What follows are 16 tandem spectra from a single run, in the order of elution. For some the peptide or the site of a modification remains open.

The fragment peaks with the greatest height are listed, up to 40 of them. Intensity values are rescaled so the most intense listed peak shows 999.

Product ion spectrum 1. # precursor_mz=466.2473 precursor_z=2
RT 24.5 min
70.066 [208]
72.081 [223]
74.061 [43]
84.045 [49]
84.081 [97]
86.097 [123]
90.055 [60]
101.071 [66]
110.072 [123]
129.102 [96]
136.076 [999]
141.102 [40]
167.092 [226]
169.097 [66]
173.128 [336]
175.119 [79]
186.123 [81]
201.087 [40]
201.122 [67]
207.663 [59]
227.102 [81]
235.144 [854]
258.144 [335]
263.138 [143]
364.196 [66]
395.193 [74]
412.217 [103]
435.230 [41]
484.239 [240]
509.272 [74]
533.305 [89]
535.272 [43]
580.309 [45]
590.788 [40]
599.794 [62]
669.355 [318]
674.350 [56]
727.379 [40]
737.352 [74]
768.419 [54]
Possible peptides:
1. YVGKPEPAA: 0.98
Molecular formula: C43H66N10O13
Precursor error: -1.1 ppm
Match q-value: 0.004
Taxon: Amycolatopsis mediterranei
Order not fixed by the main ion series: G3-K4, P5-E6, P7-A8
Peak identities:
70.066,P immonium
72.081,V immonium
84.045,E-18 immonium
84.081,K-17 immonium
90.055,y1
136.076,Y immonium
141.102,internal PA-28
169.097,internal PA
186.123,internal GK
227.102,internal PE
235.144,a2
258.144,y3
263.138,b2
395.193,internal PEPA
412.217,internal GKPE
484.239,y5
669.355,y7
674.350,b6
768.419,y8

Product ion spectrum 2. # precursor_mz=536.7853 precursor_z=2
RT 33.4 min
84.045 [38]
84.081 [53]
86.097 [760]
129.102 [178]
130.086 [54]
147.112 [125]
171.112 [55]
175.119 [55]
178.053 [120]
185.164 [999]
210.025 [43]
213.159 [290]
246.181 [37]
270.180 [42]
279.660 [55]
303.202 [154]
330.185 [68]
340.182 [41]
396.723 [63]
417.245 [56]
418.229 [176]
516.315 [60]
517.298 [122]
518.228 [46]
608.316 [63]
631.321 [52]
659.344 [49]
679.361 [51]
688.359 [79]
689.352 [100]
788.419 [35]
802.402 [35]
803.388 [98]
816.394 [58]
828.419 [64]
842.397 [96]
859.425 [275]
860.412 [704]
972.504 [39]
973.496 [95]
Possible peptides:
1. VLGNGDVN[Deamidated]GVK: 0.65
2. VLGN[Deamidated]GDVNGVK: 0.35
Taxon: Amycolatopsis mediterranei
Peak identities under the best match:
84.081,K-17 immonium
86.097,L/I immonium
129.102,y1-18
130.086,y1-17
147.112,y1
171.112,internal LG
185.164,a2
213.159,b2
246.181,y2
270.180,b3
303.202,y3
418.229,y4
517.298,y5
689.352,y7
803.388,y8
842.397,y9-18
860.412,y9
973.496,y10

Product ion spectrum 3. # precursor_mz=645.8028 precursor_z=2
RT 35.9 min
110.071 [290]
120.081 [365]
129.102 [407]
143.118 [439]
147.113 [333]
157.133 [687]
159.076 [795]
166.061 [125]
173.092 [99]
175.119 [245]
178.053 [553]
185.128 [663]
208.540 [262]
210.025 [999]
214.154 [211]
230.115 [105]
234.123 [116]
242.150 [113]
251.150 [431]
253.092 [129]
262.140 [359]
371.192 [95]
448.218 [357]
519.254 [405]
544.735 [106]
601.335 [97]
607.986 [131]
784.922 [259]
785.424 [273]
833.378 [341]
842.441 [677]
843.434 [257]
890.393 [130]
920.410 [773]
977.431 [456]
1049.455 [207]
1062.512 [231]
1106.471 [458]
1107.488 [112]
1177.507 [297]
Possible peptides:
1. LAE[Carbamidomethyl]SGEQAWDK: 0.40
2. LAESGE[Carbamidomethyl]QAWDK: 0.35
3. other: 0.25
Peak identities under the best match:
129.102,y1-18
147.113,y1
157.133,a2
185.128,b2
262.140,y2
371.192,b3
448.218,y3
519.254,y4
544.735,y9-18^2+
833.378,y7
920.410,y8
1106.471,y9
1177.507,y10

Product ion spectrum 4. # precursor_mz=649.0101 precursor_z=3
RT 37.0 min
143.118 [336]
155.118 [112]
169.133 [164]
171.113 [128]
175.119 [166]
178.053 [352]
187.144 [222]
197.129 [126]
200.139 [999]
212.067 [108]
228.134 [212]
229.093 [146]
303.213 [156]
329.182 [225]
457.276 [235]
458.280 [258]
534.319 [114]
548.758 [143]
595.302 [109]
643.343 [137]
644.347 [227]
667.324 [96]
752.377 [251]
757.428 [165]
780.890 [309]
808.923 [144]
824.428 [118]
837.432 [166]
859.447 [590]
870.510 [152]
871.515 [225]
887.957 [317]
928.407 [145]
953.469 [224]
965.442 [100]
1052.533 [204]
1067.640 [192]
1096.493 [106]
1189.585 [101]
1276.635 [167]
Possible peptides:
1. [Carbamidomethyl]-GITINISHVEYQTEKR: 0.65
2. other: 0.35
Peak identities:
175.119,y1
200.139,a2
228.134,b2
303.213,y2
329.182,b3
595.302,y9^2+
752.377,y12^2+
808.923,y13^2+
824.428,y6
859.447,y14^2+
953.469,y7
1052.533,y8
1189.585,y9
1276.635,y10

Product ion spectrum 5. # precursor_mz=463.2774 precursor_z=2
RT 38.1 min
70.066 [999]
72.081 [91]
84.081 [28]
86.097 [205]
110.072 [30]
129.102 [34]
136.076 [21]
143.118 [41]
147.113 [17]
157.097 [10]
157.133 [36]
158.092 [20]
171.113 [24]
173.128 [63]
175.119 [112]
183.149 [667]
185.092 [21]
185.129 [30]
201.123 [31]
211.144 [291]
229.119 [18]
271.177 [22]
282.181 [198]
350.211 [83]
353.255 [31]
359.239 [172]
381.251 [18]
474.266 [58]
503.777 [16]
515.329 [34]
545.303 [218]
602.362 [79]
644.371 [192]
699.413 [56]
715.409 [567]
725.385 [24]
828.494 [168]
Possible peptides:
1. PLAVADALR: 0.99
Molecular formula: C41H72N12O12
Precursor error: +1.1 ppm
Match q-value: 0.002
Taxon: Amycolatopsis mediterranei
Order not fixed by the main ion series: A7-L8
Peak identities:
70.066,P immonium
72.081,V immonium
86.097,L/I immonium
143.118,internal AV-28
157.133,internal LA-28
158.092,y1-17
171.113,internal AV
175.119,y1
183.149,a2
185.129,internal LA
211.144,b2
271.177,y2-17
282.181,b3
353.255,a4
359.239,y3
381.251,b4
474.266,y4
545.303,y5
644.371,y6
715.409,y7
828.494,y8

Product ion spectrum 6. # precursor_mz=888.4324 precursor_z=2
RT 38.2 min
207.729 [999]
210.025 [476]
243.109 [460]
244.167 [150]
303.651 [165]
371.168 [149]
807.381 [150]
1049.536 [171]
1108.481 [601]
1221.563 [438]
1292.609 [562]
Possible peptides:
1. NGAQLAID[Carbamidomethyl]EYNATNPK: 0.20
2. NGAQLAIDE[Carbamidomethyl]YNATNPK: 0.20
3. other: 0.60
Peak identities under the best match:
243.109,b3
244.167,y2
371.168,b4
1108.481,y9
1221.563,y10
1292.609,y11

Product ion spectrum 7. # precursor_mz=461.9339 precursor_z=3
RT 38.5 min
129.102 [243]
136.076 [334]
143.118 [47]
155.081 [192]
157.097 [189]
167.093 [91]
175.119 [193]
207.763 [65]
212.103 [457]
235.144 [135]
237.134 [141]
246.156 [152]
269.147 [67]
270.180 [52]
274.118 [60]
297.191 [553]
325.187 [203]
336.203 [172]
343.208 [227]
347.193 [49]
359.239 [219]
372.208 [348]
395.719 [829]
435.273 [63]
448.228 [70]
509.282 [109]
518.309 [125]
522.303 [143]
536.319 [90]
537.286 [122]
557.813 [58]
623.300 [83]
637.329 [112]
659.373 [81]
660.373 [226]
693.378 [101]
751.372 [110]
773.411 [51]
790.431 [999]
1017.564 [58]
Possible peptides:
1. GVLPGGIPGVH[Carbamidomethyl]PAR: 0.90
Molecular formula: C62H102N20O16
Precursor error: +1.2 ppm
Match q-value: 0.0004
Taxon: Amycolatopsis mediterranei
Order not fixed by the main ion series: G1-V2, G5-I7, G9-V10
Peak identities:
129.102,a2
155.081,internal PG
157.097,b2
175.119,y1
212.103,internal PGG
246.156,y2
269.147,y4^2+
270.180,b3
325.187,internal LPGG
343.208,y3
347.193,y6^2+
372.208,y11^3+
395.719,y7^2+
448.228,internal PGVH[Carbamidomethyl]
509.282,y10^2+
537.286,y4
557.813,y11^2+
693.378,y6
773.411,y7-17
790.431,y7
1017.564,y10

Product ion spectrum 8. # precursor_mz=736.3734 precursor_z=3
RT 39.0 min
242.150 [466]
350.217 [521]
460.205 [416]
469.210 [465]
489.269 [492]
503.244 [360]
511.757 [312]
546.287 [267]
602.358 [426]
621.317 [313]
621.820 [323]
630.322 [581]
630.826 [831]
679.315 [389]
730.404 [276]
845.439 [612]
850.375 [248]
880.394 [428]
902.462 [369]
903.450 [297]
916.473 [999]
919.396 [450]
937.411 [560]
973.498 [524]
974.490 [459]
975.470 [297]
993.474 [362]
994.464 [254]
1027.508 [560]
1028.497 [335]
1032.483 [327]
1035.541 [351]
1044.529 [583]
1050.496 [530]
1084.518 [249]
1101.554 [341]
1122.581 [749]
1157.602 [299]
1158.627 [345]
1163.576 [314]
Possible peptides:
1. AQGH[Carbamidomethyl]EVGNSLLQADQLDQVK: 0.40
2. AQGHE[Carbamidomethyl]VGNSLLQADQLDQVK: 0.25
3. other: 0.35
Peak identities under the best match:
242.150,internal LQ
460.205,b9-18^2+
469.210,b9^2+
489.269,y4
602.358,y5
679.315,b6
730.404,y6
845.439,y7
850.375,b8
916.473,y8
919.396,b9-18
937.411,b9
1027.508,y9-17
1032.483,b10-18
1044.529,y9
1050.496,b10
1157.602,y10
1163.576,b11

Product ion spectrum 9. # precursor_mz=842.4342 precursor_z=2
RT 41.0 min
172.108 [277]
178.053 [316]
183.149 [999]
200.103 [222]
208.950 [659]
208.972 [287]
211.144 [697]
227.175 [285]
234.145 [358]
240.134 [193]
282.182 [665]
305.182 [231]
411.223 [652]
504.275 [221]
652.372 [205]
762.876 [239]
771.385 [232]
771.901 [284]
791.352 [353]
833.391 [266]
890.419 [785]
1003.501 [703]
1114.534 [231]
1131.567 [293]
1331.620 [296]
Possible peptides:
1. AAPLAEQLVDD[Carbamidomethyl]QAASK: 0.40
2. AAPLAEQLVD[Carbamidomethyl]DQAASK: 0.35
3. other: 0.25
Peak identities under the best match:
172.108,internal QA-28
183.149,internal PL-28
200.103,internal QA
211.144,internal PL
234.145,y2
240.134,b3
282.182,internal APL
305.182,y3
411.223,internal PLAE
504.275,y5
762.876,y14-17^2+
771.385,y14^2+
791.352,y7
890.419,y8
1003.501,y9
1114.534,y10-17
1131.567,y10
1331.620,y12

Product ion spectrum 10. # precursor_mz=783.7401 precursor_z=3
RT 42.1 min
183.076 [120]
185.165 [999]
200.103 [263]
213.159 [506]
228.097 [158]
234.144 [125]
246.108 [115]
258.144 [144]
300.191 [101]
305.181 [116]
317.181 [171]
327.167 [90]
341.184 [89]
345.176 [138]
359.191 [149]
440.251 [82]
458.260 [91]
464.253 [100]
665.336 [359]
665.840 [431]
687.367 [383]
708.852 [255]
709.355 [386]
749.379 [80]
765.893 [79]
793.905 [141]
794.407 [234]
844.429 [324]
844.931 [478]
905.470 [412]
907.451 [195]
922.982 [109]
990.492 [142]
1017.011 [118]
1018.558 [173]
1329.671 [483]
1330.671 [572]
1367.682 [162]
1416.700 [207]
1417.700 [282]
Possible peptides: not identified

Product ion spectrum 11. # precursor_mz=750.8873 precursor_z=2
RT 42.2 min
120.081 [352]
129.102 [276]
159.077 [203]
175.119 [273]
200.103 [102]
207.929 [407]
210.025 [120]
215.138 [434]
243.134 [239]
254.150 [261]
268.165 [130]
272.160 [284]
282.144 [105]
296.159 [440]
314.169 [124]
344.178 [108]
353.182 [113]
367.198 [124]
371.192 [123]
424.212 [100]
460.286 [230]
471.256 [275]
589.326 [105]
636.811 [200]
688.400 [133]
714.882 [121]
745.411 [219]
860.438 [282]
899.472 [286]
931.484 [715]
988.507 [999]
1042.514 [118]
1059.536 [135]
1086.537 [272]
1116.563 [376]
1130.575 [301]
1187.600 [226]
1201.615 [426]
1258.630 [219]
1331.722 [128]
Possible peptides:
1. ELAAQGAD[Carbamidomethyl]VEATIR: 0.70
2. other: 0.30
Peak identities:
175.119,y1
200.103,internal AQ
215.138,a2
243.134,b2
296.159,b3-18
314.169,b3
367.198,b4-18
460.286,y4
589.326,y5
688.400,y6
860.438,y7
931.484,y8
988.507,y9
1116.563,y10
1187.600,y11
1258.630,y12

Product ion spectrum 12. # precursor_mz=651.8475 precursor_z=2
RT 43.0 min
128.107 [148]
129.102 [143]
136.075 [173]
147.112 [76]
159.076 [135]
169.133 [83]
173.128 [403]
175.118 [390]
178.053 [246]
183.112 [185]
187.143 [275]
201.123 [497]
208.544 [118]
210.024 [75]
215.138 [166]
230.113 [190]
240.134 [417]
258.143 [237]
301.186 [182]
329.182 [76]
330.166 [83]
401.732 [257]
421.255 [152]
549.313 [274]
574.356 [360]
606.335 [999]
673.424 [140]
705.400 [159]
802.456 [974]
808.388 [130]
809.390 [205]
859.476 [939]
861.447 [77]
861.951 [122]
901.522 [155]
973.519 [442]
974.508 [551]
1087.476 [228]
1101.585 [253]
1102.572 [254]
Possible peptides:
1. VTGAN[Deamidated]GPVGGAFVR: 0.90
2. VTGANGPVGGAFVR selected as M+1: 0.10
Molecular formula: C57H91N17O18
Precursor error: +5.9 ppm
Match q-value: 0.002
Taxon: Amycolatopsis mediterranei
Order not fixed by the main ion series: V1-T2, G10-A11, F12-V13
Peak identities under the best match:
159.076,internal TG
173.128,a2
175.118,y1
183.112,b2-18
201.123,b2
230.113,internal TGA
240.134,b3-18
258.143,b3
301.186,a4
329.182,b4
401.732,y8^2+
421.255,y3
549.313,y5
606.335,y6
705.400,y7
802.456,y8
859.476,y9
974.508,y10
1102.572,y12

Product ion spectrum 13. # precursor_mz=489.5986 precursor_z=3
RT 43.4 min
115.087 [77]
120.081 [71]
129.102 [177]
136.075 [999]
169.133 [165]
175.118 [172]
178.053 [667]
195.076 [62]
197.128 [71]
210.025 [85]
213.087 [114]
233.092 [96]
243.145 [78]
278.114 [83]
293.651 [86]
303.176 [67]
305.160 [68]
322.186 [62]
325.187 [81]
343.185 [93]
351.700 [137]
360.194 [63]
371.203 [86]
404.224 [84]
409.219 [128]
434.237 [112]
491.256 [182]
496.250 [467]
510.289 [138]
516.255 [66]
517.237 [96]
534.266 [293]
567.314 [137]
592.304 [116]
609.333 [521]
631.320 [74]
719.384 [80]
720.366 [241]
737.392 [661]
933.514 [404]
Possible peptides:
1. YNKQPVQLSSFR: 0.99
Molecular formula: C66H103N19O19
Precursor error: +4.2 ppm
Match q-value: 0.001
Taxon: Amycolatopsis mediterranei
Order not fixed by the main ion series: Y1-N2, K3-Q4
Peak identities:
120.081,F immonium
136.075,Y immonium
169.133,internal PV-28
175.118,y1
197.128,internal PV
243.145,internal NK
278.114,b2
305.160,y2-17
322.186,y2
325.187,internal QPV
360.194,y6-18^2+
371.203,internal NKQ
409.219,y3
496.250,y4
516.255,b4-18
517.237,b4-17
534.266,b4
592.304,y5-17
609.333,y5
631.320,b5
719.384,y6-18
720.366,y6-17
737.392,y6
933.514,y8

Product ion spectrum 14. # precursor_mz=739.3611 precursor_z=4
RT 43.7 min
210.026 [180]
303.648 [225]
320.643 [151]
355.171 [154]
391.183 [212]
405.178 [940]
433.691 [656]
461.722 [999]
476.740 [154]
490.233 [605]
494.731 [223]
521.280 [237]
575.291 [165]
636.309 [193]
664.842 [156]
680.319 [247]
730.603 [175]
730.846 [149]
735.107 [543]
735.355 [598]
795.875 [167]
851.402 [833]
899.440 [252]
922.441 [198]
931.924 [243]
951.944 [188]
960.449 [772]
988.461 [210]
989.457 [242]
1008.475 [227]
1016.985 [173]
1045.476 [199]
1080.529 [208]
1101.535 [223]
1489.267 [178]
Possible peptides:
1. ERQEHELINNTD[Carbamidomethyl]FGLLHNTDFAQR: 0.30
2. other: 0.70
Peak identities:
405.178,b6^2+
461.722,b7^2+
494.731,y8^2+
521.280,y4
575.291,b9^2+
636.309,y5
680.319,b5
735.107,p-17^4+
735.355,p-17^4+ isotope
795.875,y13^2+
851.402,y7
922.441,b7
951.944,y16-17^2+
960.449,y16^2+
988.461,y8
989.457,y8 isotope
1008.475,y17-17^2+
1016.985,y17^2+
1101.535,y9

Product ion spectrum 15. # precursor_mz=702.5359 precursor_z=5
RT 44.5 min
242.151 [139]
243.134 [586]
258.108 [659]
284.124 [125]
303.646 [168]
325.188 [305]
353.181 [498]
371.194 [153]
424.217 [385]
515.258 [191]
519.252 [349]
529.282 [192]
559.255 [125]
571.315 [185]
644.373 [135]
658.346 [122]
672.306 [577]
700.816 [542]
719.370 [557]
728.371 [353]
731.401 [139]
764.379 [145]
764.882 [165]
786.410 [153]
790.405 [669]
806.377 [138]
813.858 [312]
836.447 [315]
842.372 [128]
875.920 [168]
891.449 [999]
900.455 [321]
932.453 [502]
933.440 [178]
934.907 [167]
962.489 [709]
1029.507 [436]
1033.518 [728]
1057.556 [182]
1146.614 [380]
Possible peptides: unknown

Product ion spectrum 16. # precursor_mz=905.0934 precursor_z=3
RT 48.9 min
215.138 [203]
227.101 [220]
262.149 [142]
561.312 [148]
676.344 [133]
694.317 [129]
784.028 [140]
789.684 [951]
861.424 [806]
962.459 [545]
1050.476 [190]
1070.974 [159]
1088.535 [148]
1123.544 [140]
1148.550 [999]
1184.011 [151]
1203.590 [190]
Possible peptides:
1. VQDDHVADVAGTEQVWTGQDWLSR selected as M+1: 0.90
Molecular formula: C117H174N34O41
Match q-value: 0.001
Taxon: Amycolatopsis mediterranei
Order not fixed by the main ion series: V1-V6, A7-A10, G11-V15, G18-Q19, W21-L22, S23-R24
Peak identities:
262.149,y2
561.312,y4
676.344,y5
694.317,b6
861.424,y7
962.459,y8
1050.476,b10
1148.550,y9

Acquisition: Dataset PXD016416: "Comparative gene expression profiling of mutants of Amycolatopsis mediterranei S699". Organism: Amycolatopsis mediterranei S699. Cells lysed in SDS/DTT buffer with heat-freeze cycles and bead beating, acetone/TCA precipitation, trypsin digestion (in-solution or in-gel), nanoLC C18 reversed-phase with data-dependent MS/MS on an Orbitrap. Experimental condition: material: cells. The proteins underwent trypsin digestion. Acquisition instrument: Q Exactive.